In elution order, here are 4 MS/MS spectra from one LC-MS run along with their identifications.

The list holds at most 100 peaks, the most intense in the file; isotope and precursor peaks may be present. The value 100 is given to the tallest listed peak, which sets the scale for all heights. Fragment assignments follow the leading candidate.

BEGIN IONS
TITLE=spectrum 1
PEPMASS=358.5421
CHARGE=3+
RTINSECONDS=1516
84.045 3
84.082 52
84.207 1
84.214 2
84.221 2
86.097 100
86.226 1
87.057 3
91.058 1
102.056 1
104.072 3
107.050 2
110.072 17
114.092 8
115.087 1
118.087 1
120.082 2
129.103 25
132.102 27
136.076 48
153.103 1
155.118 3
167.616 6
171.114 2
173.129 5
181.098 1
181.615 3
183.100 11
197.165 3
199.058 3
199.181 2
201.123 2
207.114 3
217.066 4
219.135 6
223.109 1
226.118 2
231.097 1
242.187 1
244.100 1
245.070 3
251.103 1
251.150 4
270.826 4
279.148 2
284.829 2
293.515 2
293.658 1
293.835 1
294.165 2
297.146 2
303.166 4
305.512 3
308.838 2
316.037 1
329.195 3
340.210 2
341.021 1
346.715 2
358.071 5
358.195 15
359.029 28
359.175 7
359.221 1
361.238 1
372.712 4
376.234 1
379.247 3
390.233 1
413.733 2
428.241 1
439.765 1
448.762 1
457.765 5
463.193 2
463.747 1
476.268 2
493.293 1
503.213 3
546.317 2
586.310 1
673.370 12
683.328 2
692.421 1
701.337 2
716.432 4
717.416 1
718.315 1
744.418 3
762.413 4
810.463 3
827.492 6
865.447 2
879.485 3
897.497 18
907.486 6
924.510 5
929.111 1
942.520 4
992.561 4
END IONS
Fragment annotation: 84.082 (imm K-NH3), 86.097 (imm L/I), 87.057 (imm N), 110.072 (imm H), 114.092 (y1-H2O), 132.102 (y1), 136.076 (imm Y), 181.615 (b3-NH3++), 201.123 (y2-H2O), 219.135 (y2), 223.109 (internal-YS-CO), 242.187 (b2), 251.103 (internal-YS), 251.150 (internal-LH), 346.715 (b6++), 361.238 (b3-H2O), 379.247 (b3), 476.268 (b4-NH3), 493.293 (b4), 692.421 (b6), 924.510 (b8-H2O), 942.520 (b8)
Suggested sequence: KLHNKAYSI (prob. 0.99)
Mods: none | Formula: C49H80N14O13 | Error: +1.4 ppm | Protein: Glomulin (GLMN, Q92990) | Protein's organism: Homo sapiens

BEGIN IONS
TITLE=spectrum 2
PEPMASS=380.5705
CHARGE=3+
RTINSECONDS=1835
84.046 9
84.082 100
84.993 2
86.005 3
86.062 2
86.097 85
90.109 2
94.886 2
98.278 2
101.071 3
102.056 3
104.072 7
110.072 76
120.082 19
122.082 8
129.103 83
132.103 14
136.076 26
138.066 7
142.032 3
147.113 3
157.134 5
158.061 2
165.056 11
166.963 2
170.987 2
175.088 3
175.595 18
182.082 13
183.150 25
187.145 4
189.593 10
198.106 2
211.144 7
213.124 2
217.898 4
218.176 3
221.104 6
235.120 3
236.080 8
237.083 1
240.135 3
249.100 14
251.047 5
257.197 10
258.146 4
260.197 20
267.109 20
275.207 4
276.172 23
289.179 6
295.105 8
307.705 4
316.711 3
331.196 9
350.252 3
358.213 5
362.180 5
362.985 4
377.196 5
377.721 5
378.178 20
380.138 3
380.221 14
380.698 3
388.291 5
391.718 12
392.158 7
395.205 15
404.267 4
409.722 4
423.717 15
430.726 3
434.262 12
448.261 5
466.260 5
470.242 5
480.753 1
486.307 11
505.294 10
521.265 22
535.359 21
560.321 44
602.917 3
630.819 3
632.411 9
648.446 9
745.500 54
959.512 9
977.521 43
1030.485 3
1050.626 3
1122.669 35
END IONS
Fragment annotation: 84.046 (imm E-H2O), 84.082 (imm K-NH3), 86.097 (imm L/I), 102.056 (imm E), 110.072 (imm H), 120.082 (imm F), 132.103 (y1), 189.593 (b3-NH3++), 198.106 (b3++), 240.135 (b2-H2O), 258.146 (b2), 260.197 (y2), 358.213 (internal-PLF), 377.196 (b3-H2O), 378.178 (b3-NH3), 388.291 (y3), 395.205 (b3), 404.267 (internal-FKK), 486.307 (internal-PLFK), 535.359 (y4), 648.446 (y5), 745.500 (y6)
Suggested sequence: KEHPLFKKL (prob. 0.99)
Mods: none | Formula: C55H90N14O12 | Error: +3.0 ppm | Protein: G protein-coupled receptor kinase 6 (GRK6, P43250) | Protein's organism: Homo sapiens

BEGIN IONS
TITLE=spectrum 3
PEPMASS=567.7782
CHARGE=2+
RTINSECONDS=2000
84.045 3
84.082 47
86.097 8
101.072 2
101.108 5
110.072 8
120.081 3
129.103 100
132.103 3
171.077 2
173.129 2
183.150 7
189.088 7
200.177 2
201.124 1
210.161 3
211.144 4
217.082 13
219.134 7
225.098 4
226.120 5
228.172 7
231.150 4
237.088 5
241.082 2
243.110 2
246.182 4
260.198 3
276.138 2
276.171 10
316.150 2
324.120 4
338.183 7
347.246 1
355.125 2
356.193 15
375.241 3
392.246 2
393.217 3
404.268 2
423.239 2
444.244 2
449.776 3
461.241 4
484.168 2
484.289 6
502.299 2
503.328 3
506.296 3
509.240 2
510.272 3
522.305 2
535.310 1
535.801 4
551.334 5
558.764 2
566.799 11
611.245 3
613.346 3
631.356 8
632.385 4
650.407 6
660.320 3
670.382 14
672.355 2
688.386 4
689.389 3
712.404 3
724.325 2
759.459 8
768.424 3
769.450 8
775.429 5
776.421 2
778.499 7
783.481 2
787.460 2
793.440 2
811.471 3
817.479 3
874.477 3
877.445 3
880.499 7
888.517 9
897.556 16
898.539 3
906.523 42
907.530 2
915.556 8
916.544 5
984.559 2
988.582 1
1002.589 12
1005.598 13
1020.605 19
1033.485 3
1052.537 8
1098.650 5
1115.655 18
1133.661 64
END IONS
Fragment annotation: 84.045 (imm E-H2O), 84.082 (imm K-NH3), 86.097 (imm L/I), 101.072 (a1), 101.108 (imm K), 241.082 (b2-NH3), 246.182 (y2), 355.125 (b3-NH3), 393.217 (y3), 484.168 (b4-NH3), 506.296 (y4), 509.240 (b8++), 558.764 (precursor-H2O++), 611.245 (b5-H2O), 724.325 (b6-H2O), 877.445 (y7)
Suggested sequence: QENEQLM(ox)KV (prob. 0.90)
Mods: oxidation on M7 | Formula: C46H79N13O18S | Error: +2.8 ppm | Protein: Centromere protein F (CENPF, P49454) | Protein's organism: Homo sapiens
Probable co-eluting peptide: KVFKFKHSL [z=2] - 132.103 (y1), 219.134 (y2), 228.172 (b2), 356.193 (y3), 375.241 (b3), 484.289 (y4), 631.356 (y5), 650.407 (b5), 778.499 (b6), 906.523 (y7), 915.556 (b7), 1002.589 (b8)

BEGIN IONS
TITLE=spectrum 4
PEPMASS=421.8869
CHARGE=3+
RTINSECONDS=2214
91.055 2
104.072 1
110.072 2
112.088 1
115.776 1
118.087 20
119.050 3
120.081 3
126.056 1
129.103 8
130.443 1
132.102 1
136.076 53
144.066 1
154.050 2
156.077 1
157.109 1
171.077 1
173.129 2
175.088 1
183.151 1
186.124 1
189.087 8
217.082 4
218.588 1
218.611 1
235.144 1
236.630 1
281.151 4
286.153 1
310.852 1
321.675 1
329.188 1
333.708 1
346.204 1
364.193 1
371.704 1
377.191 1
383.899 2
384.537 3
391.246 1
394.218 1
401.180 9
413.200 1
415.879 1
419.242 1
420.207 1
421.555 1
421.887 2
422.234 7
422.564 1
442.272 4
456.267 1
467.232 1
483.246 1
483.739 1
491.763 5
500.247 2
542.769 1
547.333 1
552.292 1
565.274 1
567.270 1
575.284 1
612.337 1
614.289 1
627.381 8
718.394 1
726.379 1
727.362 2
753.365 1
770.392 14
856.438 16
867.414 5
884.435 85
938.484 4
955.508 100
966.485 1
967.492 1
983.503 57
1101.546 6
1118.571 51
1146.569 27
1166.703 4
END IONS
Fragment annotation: 112.088 (imm R-NH3), 118.087 (y1), 136.076 (imm Y), 281.151 (y2), 286.153 (b2), 377.191 (b6-NH3++), 401.180 (b3), 415.879 (precursor-H2O+++), 421.887 (precursor+++), 483.246 (b8-H2O++), 483.739 (b8-NH3++), 500.247 (b4), 565.274 (b9-NH3++), 614.289 (b5), 753.365 (b6-NH3), 770.392 (b6), 856.438 (a7), 867.414 (b7-NH3), 884.435 (b7), 955.508 (a8), 966.485 (b8-NH3), 983.503 (b8), 1118.571 (a9), 1146.569 (b9)
Suggested sequence: REDVNRNVYV (prob. 0.99)
Mods: none | Formula: C53H86N18O18 | Error: +1.7 ppm | Protein: Centromere-associated protein E (CENPE, Q02224) | Protein's organism: Homo sapiens

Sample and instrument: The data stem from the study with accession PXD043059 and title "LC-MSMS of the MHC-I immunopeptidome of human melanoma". This sample is of Homo sapiens origin. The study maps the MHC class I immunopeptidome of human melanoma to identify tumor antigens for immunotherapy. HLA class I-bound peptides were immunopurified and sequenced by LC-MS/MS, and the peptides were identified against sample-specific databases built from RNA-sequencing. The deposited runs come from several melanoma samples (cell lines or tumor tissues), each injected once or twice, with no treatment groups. The sample: extract: MHC class I immunoprecipitated peptides. The peptides under study were measured in the absence of a protease digestion step. The instrument in this experiment was orbitrap.